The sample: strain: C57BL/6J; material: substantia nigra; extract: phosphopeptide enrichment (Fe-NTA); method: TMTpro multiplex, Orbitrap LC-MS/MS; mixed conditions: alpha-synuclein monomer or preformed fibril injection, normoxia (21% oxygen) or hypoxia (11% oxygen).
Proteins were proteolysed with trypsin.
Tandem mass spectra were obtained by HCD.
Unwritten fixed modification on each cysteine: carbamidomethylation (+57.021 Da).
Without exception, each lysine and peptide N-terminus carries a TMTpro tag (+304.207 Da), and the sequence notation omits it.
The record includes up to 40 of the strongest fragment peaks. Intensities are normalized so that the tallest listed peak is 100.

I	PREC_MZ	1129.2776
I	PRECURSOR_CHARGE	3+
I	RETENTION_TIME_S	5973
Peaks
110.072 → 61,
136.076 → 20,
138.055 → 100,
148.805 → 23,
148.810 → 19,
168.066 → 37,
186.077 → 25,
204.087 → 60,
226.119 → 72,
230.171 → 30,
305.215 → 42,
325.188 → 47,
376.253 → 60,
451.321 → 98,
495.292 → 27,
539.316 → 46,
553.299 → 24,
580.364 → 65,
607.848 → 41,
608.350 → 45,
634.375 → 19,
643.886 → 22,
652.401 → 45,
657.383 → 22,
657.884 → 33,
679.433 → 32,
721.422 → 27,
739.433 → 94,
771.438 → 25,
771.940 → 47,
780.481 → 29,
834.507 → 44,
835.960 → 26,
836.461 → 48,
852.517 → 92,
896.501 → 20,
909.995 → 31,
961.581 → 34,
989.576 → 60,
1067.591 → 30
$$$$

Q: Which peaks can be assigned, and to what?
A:
y1: 451.32
y2: 580.36
y3: 679.43
y4: 780.48
y7: 1067.59
b1: 376.25
b2: 539.32
b3: 652.40
b4: 739.43
b5: 852.52
b6: 989.58
b6^2: 495.29
b8^2: 607.85
b9^2: 657.38
b11^2: 771.44
b12^2: 835.96
b4-18: 721.42
b5-18: 834.51
a6: 961.58
int. PQ: 226.12
int. PQV: 325.19
int. PQVLD: 553.30
H immonium: 110.07
Y immonium: 136.08
tag ion: 305.22
b8^2+i: 608.35
b9^2+i: 657.88
b12^2+i: 836.46

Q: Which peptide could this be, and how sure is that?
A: AYLSLHPQVLDEFVSESVSAETVEK - confident

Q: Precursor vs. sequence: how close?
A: theoretical_mz=1129.2723; error=+4.7 ppm.